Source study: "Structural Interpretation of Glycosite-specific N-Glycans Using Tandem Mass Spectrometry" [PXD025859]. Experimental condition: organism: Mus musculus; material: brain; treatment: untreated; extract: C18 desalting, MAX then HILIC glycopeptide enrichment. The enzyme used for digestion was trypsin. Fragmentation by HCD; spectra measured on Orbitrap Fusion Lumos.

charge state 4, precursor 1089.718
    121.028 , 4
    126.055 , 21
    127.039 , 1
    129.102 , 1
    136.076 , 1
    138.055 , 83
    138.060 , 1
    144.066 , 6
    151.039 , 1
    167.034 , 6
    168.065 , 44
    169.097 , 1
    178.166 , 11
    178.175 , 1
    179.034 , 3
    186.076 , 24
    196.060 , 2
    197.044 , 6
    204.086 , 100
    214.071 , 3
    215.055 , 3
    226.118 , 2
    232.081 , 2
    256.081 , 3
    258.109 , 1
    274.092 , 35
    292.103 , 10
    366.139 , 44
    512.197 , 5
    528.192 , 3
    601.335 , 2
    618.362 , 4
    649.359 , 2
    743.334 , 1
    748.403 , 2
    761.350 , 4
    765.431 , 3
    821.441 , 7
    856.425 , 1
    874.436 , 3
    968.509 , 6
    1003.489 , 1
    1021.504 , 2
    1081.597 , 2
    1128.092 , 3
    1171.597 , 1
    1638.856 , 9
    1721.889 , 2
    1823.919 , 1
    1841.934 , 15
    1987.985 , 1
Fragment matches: y5 at 618.362 | y6 at 765.431 | b7 at 761.350 | b8 at 874.436 | b9 at 1021.504 | y1-H2O at 129.102 | y5-NH3 at 601.335 | y6-NH3 at 748.403 | b7-H2O at 743.334 | b8-H2O at 856.425 | b9-H2O at 1003.489 | oxonium HexNAc fragment at 138.055 | oxonium HexNAc fragment at 144.066 | oxonium HexNAc-2H2O at 168.065 | oxonium HexNAc-H2O at 186.076 | oxonium HexNAc at 204.086 | oxonium NeuAc-H2O at 274.092 | oxonium NeuAc at 292.103 | oxonium HexHexNAc at 366.139 | oxonium HexHexNAcFuc at 512.197 | oxonium Hex2HexNAc at 528.192 | Y0 at 1638.856 | Y1 at 1841.934 | Y1+Fuc at 1987.985 | internal-QE at 258.109
Call: MTQESALIFPFLN(+2715.96)K picked at isotope +1
Posterior probability: 90%
Modifications: an N-glycan of composition HexNAc5Hex6Fuc1NeuAc2 on N13; Formula: C180H288N24O96S; Matched intensity: 81%; Cleavages seen: 3 of 13; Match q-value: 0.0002; Neutral mass: 4354.843 Da (M+1 peak); Stretches of unproven order: M1-L7, P10-K14